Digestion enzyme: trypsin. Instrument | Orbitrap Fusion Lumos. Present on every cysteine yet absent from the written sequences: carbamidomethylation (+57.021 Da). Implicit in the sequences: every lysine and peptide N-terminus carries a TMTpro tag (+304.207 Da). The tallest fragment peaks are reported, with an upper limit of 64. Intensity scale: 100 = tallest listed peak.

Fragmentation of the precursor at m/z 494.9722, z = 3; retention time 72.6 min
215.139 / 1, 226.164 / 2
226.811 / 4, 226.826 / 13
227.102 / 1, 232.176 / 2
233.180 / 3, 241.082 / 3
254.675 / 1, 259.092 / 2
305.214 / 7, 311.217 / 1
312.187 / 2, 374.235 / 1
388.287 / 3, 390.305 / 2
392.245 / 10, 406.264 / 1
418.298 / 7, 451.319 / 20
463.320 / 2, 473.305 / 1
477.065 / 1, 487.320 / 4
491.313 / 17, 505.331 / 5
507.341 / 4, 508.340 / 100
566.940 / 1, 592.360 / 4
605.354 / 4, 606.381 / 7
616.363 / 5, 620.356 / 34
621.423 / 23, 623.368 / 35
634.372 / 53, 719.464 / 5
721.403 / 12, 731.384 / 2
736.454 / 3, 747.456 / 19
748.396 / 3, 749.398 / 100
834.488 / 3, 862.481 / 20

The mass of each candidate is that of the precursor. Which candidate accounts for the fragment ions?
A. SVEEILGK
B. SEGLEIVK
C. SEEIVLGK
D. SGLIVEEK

SVEEILGK, option A. Matches among the b and y ions: 11 for A, 3 for B, 8 for C and 3 for D.

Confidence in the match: 0.99
Matched peaks: y(1) 451.319; y(1)++ 226.164; y(2) 508.340; y(2)++ 254.675; y(3) 621.423; y(3)++ 311.217; b(1) 392.245; b(2) 491.313; b(3) 620.356; b(4) 749.398; b(5) 862.481; b(2)-H2O 473.305; b(4)-H2O 731.384; a(2) 463.320; a(3) 592.360; a(4) 721.403; a(5) 834.488; int. EE-H2O 241.082; int. EE 259.092; tag ion 305.214